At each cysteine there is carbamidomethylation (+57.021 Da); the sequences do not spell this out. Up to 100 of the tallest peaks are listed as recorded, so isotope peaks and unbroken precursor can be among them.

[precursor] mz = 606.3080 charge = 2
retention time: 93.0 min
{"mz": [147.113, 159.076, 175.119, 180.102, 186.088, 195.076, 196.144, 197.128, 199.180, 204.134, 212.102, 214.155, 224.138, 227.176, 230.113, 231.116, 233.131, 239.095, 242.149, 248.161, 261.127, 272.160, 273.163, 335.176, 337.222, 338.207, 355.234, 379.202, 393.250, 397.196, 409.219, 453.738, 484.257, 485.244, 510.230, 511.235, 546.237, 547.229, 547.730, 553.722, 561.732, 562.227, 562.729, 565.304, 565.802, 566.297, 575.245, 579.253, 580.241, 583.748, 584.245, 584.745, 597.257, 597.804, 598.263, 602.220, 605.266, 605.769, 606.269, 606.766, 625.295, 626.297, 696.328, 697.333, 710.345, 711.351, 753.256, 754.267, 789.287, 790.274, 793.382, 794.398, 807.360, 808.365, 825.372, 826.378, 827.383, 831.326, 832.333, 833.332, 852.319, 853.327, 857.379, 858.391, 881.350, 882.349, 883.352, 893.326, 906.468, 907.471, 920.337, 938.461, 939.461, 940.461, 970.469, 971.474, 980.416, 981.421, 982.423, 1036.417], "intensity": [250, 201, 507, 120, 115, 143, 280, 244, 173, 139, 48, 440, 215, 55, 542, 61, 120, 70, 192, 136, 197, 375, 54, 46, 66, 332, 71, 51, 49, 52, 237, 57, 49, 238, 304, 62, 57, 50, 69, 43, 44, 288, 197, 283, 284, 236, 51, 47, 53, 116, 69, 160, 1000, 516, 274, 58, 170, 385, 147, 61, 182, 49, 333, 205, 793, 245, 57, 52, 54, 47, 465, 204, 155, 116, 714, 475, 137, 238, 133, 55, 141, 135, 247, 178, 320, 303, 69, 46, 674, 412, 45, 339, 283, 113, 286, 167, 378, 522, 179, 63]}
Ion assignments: {"175.119": "y1+", "214.155": "a2+", "224.138": "b2-H2O+", "242.149": "b2+", "337.222": "b3-H2O+", "338.207": "b3-NH3+", "355.234": "b3+", "484.257": "b4-H2O+", "485.244": "b4-NH3+", "510.230": "y4+", "511.235": "y4+ M+1", "579.253": "y5-H2O+", "580.241": "y5-NH3+", "597.257": "y5+", "598.263": "y5+ M+1", "710.345": "y6+", "711.351": "y6+ M+1", "793.382": "y7-CH4SO+", "857.379": "y7+", "906.468": "y8-CH4SO+", "907.471": "y8-CH4SO+ M+1", "970.469": "y8+", "971.474": "y8+ M+1"}
Suggested sequence: QLLM[+15.9949]ISGYDR
ID confidence: firm
Modified residues: oxidation on M4 | Formula: C52H86N14O17S | Explained intensity: 35% | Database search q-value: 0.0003 | Neutral mass: 1210.601 Da | Order not fixed by the main ion series: Q1-L2, G7-D9

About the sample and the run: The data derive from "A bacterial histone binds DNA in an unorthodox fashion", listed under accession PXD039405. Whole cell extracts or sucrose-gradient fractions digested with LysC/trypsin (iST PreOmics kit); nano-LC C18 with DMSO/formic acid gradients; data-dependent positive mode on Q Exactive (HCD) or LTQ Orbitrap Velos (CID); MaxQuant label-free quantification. Sample conditions: organism: Bdellovibrio bacteriovorus; material: cells; extract: whole cell extract; method: Q Exactive, HCD, 120 min gradient. The sample was digested using trypsin. Fragmentation technique: HCD.